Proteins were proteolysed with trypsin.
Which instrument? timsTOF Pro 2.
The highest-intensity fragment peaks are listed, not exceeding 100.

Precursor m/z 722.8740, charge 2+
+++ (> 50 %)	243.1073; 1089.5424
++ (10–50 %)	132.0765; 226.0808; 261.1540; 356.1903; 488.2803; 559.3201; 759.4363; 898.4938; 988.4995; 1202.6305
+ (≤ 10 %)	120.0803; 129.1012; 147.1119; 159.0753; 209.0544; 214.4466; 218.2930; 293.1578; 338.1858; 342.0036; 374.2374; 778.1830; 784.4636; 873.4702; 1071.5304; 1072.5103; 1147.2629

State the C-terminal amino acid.
Lysine, i.e. K.

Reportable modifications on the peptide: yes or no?
No, nothing to report.

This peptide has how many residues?
Length: 13 residues.

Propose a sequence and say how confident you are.
NQLTDNSLANLNK (confidence 0.99)

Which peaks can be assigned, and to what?
129.1012 → y1-H2O
147.1119 → y1
226.0808 → b2-NH3
243.1073 → b2
261.1540 → y2
356.1903 → b3
374.2374 → y3
488.2803 → y4
559.3201 → y5
759.4363 → y7
873.4702 → y8
988.4995 → y9
1071.5304 → y10-H2O
1072.5103 → y10-NH3
1089.5424 → y10
1202.6305 → y11

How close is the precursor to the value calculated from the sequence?
Calc. m/z 722.8732, error +1.2 ppm.

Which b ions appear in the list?
b2 and b3.